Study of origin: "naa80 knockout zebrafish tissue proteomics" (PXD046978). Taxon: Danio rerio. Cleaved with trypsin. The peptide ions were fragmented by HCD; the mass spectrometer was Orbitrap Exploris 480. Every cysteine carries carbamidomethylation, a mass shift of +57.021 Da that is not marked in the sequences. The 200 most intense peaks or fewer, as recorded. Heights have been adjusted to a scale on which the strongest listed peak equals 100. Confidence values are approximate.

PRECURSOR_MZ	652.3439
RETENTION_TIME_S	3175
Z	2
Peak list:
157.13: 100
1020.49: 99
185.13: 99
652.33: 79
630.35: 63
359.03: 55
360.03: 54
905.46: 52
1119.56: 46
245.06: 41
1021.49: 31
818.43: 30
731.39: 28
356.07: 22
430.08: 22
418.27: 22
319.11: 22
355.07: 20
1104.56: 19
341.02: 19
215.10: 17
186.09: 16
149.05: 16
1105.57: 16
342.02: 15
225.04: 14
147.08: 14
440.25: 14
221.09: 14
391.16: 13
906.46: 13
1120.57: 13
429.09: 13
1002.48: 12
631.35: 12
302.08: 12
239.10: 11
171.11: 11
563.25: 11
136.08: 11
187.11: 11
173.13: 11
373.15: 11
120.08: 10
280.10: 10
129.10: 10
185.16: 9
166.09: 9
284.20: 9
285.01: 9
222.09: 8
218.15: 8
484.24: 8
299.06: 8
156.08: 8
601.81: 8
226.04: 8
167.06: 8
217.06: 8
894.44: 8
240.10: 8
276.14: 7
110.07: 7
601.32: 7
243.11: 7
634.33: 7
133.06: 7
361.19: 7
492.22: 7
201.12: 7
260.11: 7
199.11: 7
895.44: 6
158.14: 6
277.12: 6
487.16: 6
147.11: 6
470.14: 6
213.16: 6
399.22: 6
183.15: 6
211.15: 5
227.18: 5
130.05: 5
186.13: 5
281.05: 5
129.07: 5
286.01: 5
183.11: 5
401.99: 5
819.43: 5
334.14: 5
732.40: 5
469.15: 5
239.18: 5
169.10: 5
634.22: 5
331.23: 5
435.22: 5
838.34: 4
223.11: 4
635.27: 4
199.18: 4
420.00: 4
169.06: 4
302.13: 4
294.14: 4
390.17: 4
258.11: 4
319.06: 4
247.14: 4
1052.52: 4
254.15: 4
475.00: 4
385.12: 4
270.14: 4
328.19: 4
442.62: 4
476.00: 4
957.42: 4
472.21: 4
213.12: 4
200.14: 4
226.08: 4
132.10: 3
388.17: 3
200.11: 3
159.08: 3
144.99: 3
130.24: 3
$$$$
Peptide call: ALVDSSTPDSLAK
Chance of being right: 0.99
Mods: none
Monoisotopic mass: 1302.6667 Da
Precursor error: +5.0 ppm
Share of listed intensity explained: 45%
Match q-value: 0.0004
Protein: Aspartyl aminopeptidase (dnpep, F1QRP8)
Position in protein: 275-287
Taxon: Danio rerio
Residues whose order the peaks leave open: A1-L2, P8-D9
Identified fragments:
147.11 y1
218.15 y2
331.23 y3
418.27 y4
630.35 y6
731.39 y7
818.43 y8
905.46 y9
1020.49 y10
1119.56 y11
185.13 b2
284.20 b3
399.22 b4
129.10 y1-H2O
200.14 y2-H2O
201.12 y2-NH3
1002.48 y10-H2O
157.13 a2
171.11 int. TP-CO
185.16 int. LV-CO
187.11 int. VD-CO
199.11 int. TP
213.16 int. LV
215.10 int. VD
302.13 int. VDS
484.24 int. PDSLA
158.14 a2 iso1
186.13 b2 iso1
631.35 y6 iso1
732.40 y7 iso1
819.43 y8 iso1
906.46 y9 iso1
1021.49 y10 iso1
1120.57 y11 iso1